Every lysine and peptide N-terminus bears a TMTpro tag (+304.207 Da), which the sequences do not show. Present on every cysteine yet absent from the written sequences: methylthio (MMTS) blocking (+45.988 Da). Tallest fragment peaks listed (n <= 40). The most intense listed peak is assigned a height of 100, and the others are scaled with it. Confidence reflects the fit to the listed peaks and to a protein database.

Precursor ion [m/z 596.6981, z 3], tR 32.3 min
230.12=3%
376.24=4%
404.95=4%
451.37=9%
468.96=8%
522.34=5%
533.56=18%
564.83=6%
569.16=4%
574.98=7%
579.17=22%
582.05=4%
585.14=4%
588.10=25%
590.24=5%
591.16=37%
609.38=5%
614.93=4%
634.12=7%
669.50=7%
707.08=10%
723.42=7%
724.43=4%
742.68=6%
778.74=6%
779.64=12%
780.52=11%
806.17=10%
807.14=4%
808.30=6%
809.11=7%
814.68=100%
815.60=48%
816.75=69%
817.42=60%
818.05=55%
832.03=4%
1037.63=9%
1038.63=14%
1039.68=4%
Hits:
- AKQENSAK: high
PTMs: only the fixed ones
Monoisotopic mass: 1787.0723 Da
Mass error: +0.1 ppm
Cleavages seen: 7 of 7
Protein: AP-3 complex subunit beta-1 (AP3B1, O00203)
Neutral mass: 1787.072 Da
Interpreted peaks:
230.12=3% unknown
376.24=4% b1
404.95=4% b2^2
451.37=9% y1
468.96=8% b3^2
522.34=5% y2
533.56=18% b4^2
564.83=6% unknown
569.16=4% unknown
574.98=7% unknown
579.17=22% unknown
582.05=4% unknown
585.14=4% unknown
588.10=25% unknown
590.24=5% b5^2
591.16=37% unknown
609.38=5% y3
614.93=4% unknown
634.12=7% b6^2
669.50=7% b7^2
707.08=10% y7^2
723.42=7% y4
724.43=4% y4+i
742.68=6% unknown
778.74=6% unknown
779.64=12% unknown
780.52=11% unknown
806.17=10% unknown
807.14=4% unknown
808.30=6% unknown
809.11=7% unknown
814.68=100% unknown
815.60=48% unknown
816.75=69% unknown
817.42=60% unknown
818.05=55% unknown
832.03=4% unknown
1037.63=9% a4
1038.63=14% unknown
1039.68=4% unknown

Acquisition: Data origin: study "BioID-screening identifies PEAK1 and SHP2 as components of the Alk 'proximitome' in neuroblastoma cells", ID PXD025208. Sampled organism(s): Homo sapiens. Sample details: strain: neuroblastoma cell line expressing inducible ALK-BirA*; material: cells; extract: streptavidin pull-down of biotinylated proteins. Digestion protease: trypsin. Data were collected with CID fragmentation on Orbitrap Fusion Lumos. Fragment m/z values are accurate only to about 0.5.